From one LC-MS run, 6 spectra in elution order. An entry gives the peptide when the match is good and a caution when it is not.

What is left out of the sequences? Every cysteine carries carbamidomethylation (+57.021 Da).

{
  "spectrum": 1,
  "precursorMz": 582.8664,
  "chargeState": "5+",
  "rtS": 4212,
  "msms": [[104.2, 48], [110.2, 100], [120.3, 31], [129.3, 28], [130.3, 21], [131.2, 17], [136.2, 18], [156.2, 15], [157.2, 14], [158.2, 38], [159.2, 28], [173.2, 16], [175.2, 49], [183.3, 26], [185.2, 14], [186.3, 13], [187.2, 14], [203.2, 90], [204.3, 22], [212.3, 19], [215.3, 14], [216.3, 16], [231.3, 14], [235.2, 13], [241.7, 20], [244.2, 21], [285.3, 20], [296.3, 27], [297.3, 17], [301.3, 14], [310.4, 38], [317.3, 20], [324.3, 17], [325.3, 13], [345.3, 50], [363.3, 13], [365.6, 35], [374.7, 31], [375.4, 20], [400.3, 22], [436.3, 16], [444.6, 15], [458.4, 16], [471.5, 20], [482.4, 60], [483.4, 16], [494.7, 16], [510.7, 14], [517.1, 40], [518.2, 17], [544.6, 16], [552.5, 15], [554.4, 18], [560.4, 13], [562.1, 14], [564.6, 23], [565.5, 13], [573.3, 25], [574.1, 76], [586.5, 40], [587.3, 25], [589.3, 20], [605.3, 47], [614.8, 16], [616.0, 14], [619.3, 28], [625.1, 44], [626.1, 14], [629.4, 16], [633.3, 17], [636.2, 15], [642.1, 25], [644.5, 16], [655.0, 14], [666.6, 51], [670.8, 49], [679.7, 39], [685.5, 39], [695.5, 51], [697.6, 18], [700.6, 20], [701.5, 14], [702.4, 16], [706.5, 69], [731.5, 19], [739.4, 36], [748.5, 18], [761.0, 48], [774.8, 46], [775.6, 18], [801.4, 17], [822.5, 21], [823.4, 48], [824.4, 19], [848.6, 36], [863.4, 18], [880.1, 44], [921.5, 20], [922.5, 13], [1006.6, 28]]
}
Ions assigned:
m/z 104.2: imm(M)
m/z 110.2: imm(H)
m/z 120.3: imm(F)
m/z 136.2: imm(Y)
m/z 175.2: y1+
m/z 203.2: a2+
m/z 231.3: b2+
m/z 310.4: y5++
m/z 345.3: y3+
m/z 482.4: y4+
m/z 483.4: y4+ isotope
m/z 517.1: y13+++
m/z 619.3: y5+
m/z 625.1: b10++ or y11++
m/z 706.5: y12++
m/z 748.5: y6+
m/z 761.0: y19+++
m/z 774.8: y13++
m/z 863.4: y7+
m/z 880.1: y15++
Possible sequences:
1) MVDFHGWMM[+15.9949]PLHYGSQLDEHHAVR as its M+1 isotope (weak, 50%)
2) MVDFHGWM[+15.9949]MPLHYGSQIDEHHAVR as its M+1 isotope (very weak, 35%)
3) MVDFHGWMM[+15.9949]PLHYGSQIDEHHAVR as its M+1 isotope (very weak, 10%)
4) M[+15.9949]VDFHGWMMPLHYGSQIDEHHAVR as its M+1 isotope (very weak, 5%)

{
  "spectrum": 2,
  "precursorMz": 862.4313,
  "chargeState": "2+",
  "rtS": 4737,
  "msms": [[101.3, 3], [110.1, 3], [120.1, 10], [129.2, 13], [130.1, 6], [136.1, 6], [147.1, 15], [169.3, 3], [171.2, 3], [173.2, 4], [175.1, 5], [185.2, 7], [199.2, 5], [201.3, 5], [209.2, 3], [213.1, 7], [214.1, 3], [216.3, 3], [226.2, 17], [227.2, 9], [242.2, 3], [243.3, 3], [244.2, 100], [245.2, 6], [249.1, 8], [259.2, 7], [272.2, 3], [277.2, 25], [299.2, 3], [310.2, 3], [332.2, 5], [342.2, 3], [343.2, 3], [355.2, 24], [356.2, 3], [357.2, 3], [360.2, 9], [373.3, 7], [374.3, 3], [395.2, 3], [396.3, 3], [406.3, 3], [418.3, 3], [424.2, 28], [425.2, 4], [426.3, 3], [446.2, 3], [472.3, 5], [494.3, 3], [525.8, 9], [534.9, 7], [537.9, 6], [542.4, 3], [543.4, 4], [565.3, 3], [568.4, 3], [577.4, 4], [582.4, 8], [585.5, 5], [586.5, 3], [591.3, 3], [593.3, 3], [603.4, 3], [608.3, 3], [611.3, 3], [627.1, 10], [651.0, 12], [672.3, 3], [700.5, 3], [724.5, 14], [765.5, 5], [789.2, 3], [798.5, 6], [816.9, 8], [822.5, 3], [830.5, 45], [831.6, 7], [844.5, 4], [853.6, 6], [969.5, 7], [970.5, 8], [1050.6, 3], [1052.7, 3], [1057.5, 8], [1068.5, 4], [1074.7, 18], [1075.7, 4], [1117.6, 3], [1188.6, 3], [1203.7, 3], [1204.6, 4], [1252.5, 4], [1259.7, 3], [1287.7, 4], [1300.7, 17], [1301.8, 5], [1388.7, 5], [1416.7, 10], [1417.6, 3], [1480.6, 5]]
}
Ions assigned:
m/z 129.2: y1-H2O+
m/z 147.1: y1+
m/z 226.2: y2-H2O+
m/z 244.2: y2+
m/z 249.1: a2+
m/z 259.2: b2-H2O+
m/z 277.2: b2+
m/z 355.2: y3-H2O+
m/z 373.3: y3+
m/z 396.3: a3+
m/z 424.2: b3+
m/z 425.2: b3+ isotope
m/z 472.3: y4+
m/z 543.4: y5+
m/z 651.0: y12++
m/z 672.3: b5+
m/z 724.5: y13++
m/z 1050.6: b9-H2O+
m/z 1052.7: y10+
m/z 1068.5: b9+
m/z 1203.7: y11+
m/z 1252.5: b11+
m/z 1300.7: y12+
m/z 1301.8: y12+ isotope
Possible sequences:
1) M[+15.9949]EFPEPVISIAVEPK plus a sodium ion in place of a proton (+21.982 Da), site not determined (strong, 90%)

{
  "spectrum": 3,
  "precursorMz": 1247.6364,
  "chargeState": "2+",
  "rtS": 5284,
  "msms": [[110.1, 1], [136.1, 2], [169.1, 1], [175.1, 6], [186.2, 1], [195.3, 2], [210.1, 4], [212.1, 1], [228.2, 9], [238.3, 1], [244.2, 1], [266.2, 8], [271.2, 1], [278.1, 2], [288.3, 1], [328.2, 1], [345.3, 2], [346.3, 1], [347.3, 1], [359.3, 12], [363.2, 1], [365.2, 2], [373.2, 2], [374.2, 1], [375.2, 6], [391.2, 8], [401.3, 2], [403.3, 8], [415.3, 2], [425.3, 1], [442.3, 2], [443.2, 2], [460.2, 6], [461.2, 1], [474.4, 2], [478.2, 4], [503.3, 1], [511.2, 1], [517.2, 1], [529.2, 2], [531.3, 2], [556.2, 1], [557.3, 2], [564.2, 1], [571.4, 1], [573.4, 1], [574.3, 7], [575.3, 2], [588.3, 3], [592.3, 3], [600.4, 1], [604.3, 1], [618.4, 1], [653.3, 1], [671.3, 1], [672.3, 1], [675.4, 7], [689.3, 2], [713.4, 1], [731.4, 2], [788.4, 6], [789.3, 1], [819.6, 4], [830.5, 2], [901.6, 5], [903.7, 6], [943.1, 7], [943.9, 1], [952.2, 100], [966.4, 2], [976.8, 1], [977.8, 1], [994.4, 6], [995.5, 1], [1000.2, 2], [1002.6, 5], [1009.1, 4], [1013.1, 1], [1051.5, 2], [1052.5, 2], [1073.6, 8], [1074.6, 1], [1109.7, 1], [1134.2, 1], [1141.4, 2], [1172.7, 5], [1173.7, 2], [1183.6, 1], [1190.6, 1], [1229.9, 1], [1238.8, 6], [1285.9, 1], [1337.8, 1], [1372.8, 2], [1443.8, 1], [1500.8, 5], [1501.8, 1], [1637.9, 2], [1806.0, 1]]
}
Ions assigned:
m/z 175.1: y1+
m/z 210.1: b2-H2O+
m/z 228.2: b2+
m/z 359.3: y3+
m/z 373.2: b3-H2O+
m/z 391.2: b3+
m/z 460.2: b4-H2O+
m/z 478.2: b4+
m/z 574.3: b5-H2O+
m/z 588.3: y5+
m/z 592.3: b5+
m/z 675.4: y6+
m/z 788.4: y7+
m/z 789.3: y7+ isotope
m/z 819.6: y16++
m/z 901.6: y8+
m/z 903.7: y18++
m/z 943.1: y19-H2O++
m/z 952.2: y19++
m/z 994.4: b9+
m/z 995.5: b9+ isotope
m/z 1002.6: y9+
m/z 1009.1: y20++
m/z 1052.5: y21++
m/z 1073.6: y10+
m/z 1074.6: y10+ isotope
m/z 1172.7: y11+
m/z 1173.7: y11+ isotope
m/z 1238.8: prec-H2O++
m/z 1372.8: y13+
m/z 1500.8: y15+
m/z 1501.8: y15+ isotope
Possible sequences:
1) [+42.0106]-ANYSNPPAHGASIVATILSNDALR (strong, 90%)
Modified residues: acetylation on the N-terminus
Monoisotopic mass: 2493.2612 Da

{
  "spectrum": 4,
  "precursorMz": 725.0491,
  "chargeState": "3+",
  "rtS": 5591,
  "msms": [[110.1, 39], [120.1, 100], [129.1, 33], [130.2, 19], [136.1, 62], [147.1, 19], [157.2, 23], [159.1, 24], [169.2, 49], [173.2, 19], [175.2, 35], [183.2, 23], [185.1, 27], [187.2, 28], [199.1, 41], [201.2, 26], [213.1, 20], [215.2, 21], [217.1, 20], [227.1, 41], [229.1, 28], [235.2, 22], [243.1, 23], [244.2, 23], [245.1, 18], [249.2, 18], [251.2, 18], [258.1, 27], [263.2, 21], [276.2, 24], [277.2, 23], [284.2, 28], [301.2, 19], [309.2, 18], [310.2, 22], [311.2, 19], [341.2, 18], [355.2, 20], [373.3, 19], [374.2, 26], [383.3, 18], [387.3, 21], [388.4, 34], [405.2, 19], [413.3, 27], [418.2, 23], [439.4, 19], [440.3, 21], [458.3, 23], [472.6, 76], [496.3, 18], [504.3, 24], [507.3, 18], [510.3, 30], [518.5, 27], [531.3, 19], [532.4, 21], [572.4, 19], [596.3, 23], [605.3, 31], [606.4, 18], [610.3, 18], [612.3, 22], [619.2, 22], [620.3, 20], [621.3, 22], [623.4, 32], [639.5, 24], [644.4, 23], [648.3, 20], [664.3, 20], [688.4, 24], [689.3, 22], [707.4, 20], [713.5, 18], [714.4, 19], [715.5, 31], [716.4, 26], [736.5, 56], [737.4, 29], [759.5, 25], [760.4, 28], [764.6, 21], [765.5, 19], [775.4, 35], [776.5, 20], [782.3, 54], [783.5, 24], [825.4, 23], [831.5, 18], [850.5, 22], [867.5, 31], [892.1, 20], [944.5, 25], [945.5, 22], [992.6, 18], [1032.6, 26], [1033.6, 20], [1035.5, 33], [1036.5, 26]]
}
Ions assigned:
m/z 110.1: imm(H)
m/z 120.1: imm(F)
m/z 175.2: y1+
m/z 243.1: b2-H2O+
m/z 374.2: b3+
m/z 418.2: y4+
m/z 531.3: y5+
m/z 644.4: y6+
m/z 648.3: b5+
m/z 707.4: b13++
m/z 759.5: y7+
m/z 831.5: y16++
m/z 944.5: b8+
m/z 1032.6: y10+
m/z 1033.6: y10+ isotope
Possible sequences:
1) LFIHHQPAPVSSVDLLGEGR as its M+1 isotope (weak, 55%)

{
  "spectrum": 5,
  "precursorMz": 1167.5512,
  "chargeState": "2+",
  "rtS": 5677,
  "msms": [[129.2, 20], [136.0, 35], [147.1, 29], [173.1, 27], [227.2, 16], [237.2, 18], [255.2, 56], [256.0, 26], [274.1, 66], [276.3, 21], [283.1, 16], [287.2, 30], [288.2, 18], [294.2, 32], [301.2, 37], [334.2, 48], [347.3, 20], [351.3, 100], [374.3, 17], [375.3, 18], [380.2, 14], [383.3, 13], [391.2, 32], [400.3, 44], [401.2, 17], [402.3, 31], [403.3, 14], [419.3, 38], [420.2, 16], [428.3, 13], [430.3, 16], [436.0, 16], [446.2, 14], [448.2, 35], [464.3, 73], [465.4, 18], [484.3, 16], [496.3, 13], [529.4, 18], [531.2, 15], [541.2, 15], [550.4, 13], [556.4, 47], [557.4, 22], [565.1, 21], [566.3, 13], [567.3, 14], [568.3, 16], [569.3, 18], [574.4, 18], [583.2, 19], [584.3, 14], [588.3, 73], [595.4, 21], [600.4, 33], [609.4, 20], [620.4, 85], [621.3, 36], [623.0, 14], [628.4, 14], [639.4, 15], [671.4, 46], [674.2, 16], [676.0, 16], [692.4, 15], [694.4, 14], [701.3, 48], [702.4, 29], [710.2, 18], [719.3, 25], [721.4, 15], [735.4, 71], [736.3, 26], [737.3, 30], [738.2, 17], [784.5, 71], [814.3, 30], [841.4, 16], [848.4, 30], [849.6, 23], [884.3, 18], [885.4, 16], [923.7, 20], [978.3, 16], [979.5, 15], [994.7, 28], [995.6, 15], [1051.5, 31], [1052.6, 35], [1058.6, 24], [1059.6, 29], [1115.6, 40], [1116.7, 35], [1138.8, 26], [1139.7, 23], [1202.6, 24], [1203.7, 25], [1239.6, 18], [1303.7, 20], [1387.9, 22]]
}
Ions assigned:
m/z 136.0: imm(Y)
m/z 147.1: y1+
m/z 173.1: b2+
m/z 274.1: b3+
m/z 294.2: y2+
m/z 334.2: y3-NH3+
m/z 351.3: y3+
m/z 419.3: b4-H2O+
m/z 446.2: y4-H2O+
m/z 464.3: y4+
m/z 465.4: y4+ isotope
m/z 620.4: y6+
m/z 621.3: y6+ isotope
m/z 719.3: b7-H2O+
m/z 735.4: y7+
m/z 736.3: y7+ isotope
m/z 737.3: b7+
m/z 738.2: b7+ isotope
m/z 848.4: y8+
m/z 884.3: b8+
m/z 1058.6: y10+
m/z 1115.6: y11+
m/z 1116.7: y11+ isotope
m/z 1202.6: y12+
m/z 1303.7: y13+
Possible sequences:
1) GDTYN[+0.9840]GQFFTSGPLIDGVLGM[+15.9949]K (strong, 90%)
2) GDTYNGQ[+0.9840]FFTSGPLIDGVLGM[+15.9949]K (very weak, 5%)
Modified residues: deamidation on N5 and oxidation on M21
Monoisotopic mass: 2333.0886 Da

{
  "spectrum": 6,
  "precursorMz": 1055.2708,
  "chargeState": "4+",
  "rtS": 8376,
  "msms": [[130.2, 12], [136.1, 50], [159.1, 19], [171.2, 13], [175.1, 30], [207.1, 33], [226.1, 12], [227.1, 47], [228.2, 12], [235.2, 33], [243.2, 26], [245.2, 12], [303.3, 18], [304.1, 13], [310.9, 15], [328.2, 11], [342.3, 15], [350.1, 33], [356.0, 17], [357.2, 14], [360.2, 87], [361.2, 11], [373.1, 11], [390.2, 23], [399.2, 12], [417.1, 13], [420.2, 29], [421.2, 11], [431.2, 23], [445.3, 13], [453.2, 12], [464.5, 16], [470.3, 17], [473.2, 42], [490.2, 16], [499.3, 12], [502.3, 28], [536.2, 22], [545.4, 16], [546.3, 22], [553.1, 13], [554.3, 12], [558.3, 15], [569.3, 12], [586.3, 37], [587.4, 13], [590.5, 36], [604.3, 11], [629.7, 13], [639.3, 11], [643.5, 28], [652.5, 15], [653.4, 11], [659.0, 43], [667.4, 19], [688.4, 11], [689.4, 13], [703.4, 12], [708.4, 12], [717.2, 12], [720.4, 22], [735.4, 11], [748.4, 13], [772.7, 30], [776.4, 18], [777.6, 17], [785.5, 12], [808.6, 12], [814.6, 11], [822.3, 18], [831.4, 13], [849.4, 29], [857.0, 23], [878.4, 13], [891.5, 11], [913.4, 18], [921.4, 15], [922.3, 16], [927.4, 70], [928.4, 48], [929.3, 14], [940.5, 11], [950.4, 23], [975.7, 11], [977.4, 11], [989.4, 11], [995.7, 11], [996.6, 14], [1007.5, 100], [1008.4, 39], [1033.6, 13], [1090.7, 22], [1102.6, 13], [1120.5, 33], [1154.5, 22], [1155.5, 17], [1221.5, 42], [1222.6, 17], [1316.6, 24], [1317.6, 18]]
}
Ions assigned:
m/z 136.1: imm(Y)
m/z 175.1: y1+
m/z 207.1: a2+
m/z 235.2: b2+
m/z 303.3: y2+
m/z 350.1: b3+
m/z 431.2: y3+
m/z 502.3: y4+
m/z 536.2: b5+
m/z 708.4: b13++
m/z 720.4: y5+
m/z 849.4: y6+
m/z 950.4: y7+
m/z 977.4: b9+
m/z 989.4: y8-H2O+
m/z 1007.5: y8+
m/z 1008.4: y8+ isotope
m/z 1120.5: y9+
m/z 1221.5: y10+
m/z 1222.6: y10+ isotope
Possible sequences:
1) YADADLNDVTLHSEVSLPFDLLVNQNLTLGTEW[+31.9898]AQQR (strong, 90%)
Modified residues: dioxidation on W33
Monoisotopic mass: 4217.0553 Da

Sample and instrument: Sample details: organism: Salmonella enterica serovar Typhimurium; material: cells; medium: M9CA medium with glucose. Digestion protease: trypsin. The mass spectrometer used for acquisition was Orbitrap Fusion Lumos. The fragment scans are low resolution (about ±0.5 m/z).